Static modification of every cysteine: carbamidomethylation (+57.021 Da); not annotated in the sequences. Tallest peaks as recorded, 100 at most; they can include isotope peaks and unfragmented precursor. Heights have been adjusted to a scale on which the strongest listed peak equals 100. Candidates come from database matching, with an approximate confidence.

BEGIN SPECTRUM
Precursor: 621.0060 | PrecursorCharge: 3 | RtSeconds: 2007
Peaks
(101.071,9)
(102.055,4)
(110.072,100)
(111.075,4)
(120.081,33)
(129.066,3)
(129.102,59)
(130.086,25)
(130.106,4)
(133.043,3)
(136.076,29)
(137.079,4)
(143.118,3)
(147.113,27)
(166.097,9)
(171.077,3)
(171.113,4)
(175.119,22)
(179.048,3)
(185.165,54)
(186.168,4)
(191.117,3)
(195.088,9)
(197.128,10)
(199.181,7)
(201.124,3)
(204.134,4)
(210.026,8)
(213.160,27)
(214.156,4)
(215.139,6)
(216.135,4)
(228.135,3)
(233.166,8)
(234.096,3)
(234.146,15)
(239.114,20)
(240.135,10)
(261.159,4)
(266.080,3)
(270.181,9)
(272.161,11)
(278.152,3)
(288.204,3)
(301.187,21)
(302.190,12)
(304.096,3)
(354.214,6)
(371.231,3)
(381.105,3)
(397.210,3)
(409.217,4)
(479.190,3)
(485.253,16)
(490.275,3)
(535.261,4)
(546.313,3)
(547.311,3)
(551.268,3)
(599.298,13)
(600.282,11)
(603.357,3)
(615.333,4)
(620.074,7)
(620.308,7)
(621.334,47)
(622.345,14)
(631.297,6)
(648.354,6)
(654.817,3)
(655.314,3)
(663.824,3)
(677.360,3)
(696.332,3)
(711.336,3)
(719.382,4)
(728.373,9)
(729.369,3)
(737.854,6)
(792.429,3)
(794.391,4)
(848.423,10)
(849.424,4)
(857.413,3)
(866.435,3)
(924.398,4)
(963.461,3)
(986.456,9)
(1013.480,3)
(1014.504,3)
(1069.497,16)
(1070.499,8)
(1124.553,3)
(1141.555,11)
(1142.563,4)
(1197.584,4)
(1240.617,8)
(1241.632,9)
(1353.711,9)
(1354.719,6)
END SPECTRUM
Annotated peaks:
* 110.072 = imm(H)
* 129.102 = y1-H2O
* 120.081 = imm(F)
* 136.076 = imm(Y)
* 147.113 = y1
* 130.086 = y1-NH3
* 239.114 = b2
* 234.146 = y2
* 1141.555 = y9
* 272.161 = int TGL
* 848.423 = y7-H2O
* 270.181 = int GLV
* 1353.711 = y11
* 101.071 = imm(Q)
* 1240.617 = y10
* 1354.719 = y11 isotope
* 111.075 = imm(H) isotope
* 849.424 = y7-H2O isotope
* 216.135 = y2-H2O
* 130.106 = y1-H2O isotope
* 409.217 = b4
* 102.055 = imm(E)
* 1142.563 = y9 isotope
* 137.079 = imm(Y) isotope
* 615.333 = precursor-NH3+++
* 371.231 = int TGLV
* 397.210 = y3
* 1124.553 = y9-NH3
* 490.275 = b5-H2O
* 603.357 = b6-H2O
* 677.360 = y11++
* 866.435 = y7
Best match: HTGLVLVQFRPSEYSK [99%]
Calculated mass: 1859.9894 Da | Precursor mass error: +3.6 ppm | Share of listed intensity explained: 46% | Protein's organism: Homo sapiens

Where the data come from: The sample was sourced from Homo sapiens. The sample: material: ejaculated spermatozoa. Proteins were proteolysed with trypsin. Fragment ions were generated by HCD.